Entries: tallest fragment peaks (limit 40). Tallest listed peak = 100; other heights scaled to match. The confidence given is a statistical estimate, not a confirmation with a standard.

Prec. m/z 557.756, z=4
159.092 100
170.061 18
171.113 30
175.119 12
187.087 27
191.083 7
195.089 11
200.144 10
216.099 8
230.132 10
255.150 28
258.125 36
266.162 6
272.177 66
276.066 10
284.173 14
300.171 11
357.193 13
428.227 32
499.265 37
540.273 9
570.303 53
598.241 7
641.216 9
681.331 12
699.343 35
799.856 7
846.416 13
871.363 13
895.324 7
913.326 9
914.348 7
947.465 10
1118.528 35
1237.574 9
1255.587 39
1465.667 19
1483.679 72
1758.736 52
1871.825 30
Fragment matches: y2 (284.173) | y4 (428.227) | y5 (499.265) | y6 (570.303) | y7 (699.343) | y8 (846.416) | y9 (947.465) | y11 (1118.528) | y12 (1255.587) | y14 (1483.679) | y15²⁺ (799.856) | y16 (1758.736) | y17 (1871.825) | b2 (171.113) | b3 (357.193) | y2-H2O (266.162) | y7-H2O (681.331) | y12-H2O (1237.574) | y14-H2O (1465.667) | y16-NH3²⁺ (871.363) | HG internal (195.089) | NT internal (216.099) | AW-CO internal (230.132) | AW internal (258.125) | WI-CO internal (272.177) | C[+57.0215]D internal (276.066) | WI internal (300.171) | imm. W (159.092)
First choice: VAWIC[+57.0215]DPMHGNTFEAASGHK
Reliability: 0.99
Runners-up: none
Modifications: carbamidomethylation on C5 | Elemental formula: C97H142N28O29S2 | Theoretical neutral mass: 2226.9939 Da | Bonds covered: 14 of 19 | Protein match: Phospho-2-dehydro-3-deoxyheptonate aldolase (aroH2, A0ABY3Z8L0) | Position in protein: 347-366 | Protein's organism: Streptomyces rimosus | Neutral mass: 2226.995 Da | Residues the ladder does not order: V1-A2, P7-M8, G10-N11, S17-G18, H19-K20

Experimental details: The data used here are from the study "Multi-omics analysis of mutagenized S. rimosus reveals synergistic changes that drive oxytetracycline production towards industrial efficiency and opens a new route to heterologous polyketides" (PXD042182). This sample is of Streptomyces rimosus subsp. rimosus origin. Recorded for this sample: material: cells. Proteolysis: trypsin. Mass spectrometer used: Q Exactive HF. Multiply charged fragments may be listed at their singly charged m/z, since the data were charge-deconvoluted.